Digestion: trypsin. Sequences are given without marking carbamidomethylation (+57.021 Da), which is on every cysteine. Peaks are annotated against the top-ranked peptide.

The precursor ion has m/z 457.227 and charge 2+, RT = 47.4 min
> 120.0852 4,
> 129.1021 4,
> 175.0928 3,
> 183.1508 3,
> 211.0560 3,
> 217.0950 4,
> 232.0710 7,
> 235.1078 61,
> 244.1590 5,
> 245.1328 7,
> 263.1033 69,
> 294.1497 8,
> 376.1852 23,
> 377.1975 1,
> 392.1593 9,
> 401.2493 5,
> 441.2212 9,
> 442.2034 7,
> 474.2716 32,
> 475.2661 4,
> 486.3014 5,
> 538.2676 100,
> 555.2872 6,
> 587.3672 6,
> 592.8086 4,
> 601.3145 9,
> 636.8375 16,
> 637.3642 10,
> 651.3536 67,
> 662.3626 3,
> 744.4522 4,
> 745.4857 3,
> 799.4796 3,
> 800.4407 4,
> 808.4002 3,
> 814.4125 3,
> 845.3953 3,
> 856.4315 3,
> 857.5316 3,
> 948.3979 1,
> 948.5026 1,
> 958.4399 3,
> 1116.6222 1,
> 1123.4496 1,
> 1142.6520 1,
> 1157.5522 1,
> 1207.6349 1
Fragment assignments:
294.1497 y2 +M(ox)K
441.2212 y3 +F
538.2676 y4 +P
651.3536 y5 +L
263.1033 b2 +DF
376.1852 b3 +L
129.1021 y1-H2O
474.2716 y4-CH4SO
235.1078 a2
Rank 1: DFLPFM(ox)K
Posterior probability: 0.90
Other candidates: none
Mods: oxidation on M6; Formula: C44H64N8O11S; Calculated mass: 912.4415 Da; Matched intensity: 70%; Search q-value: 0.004; Precursor neutral mass: 912.439 Da